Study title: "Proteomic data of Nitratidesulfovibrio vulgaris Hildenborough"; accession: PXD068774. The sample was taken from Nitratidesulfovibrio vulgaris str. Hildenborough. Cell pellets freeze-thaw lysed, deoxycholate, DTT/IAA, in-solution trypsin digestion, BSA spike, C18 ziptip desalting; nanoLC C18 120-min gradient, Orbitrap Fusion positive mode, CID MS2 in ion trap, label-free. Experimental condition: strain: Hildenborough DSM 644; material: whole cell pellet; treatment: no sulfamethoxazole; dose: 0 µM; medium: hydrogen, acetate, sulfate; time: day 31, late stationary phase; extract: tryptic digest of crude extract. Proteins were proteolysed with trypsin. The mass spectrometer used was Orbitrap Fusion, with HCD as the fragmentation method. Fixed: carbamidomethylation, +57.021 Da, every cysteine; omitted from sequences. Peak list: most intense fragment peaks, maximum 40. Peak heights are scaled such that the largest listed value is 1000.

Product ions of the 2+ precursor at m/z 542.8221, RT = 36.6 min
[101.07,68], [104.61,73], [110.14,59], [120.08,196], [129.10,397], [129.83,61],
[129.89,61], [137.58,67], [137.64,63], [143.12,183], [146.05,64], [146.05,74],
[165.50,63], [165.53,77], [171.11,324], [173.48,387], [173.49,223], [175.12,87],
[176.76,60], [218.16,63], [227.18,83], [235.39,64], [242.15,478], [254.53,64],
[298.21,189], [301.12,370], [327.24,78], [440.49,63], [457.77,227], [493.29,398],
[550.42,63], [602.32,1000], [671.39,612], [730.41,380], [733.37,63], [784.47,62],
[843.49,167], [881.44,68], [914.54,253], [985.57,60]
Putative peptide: VAALKPGETAK - 99%
Mods: none
Formula: C48H85N13O15
Theoretical neutral mass: 1083.6288 Da
Error: +0.8 ppm
Share of listed intensity explained: 52%
Species: Nitratidesulfovibrio vulgaris
Precursor neutral mass: 1083.630 Da
Peaks accounted for:
129.10  y1-H2O+
143.12  a2+
171.11  b2+
242.15  b3+
457.77  y9++
493.29  y10++
602.32  y6+
730.41  y7+
843.49  y8+
914.54  y9+
985.57  y10+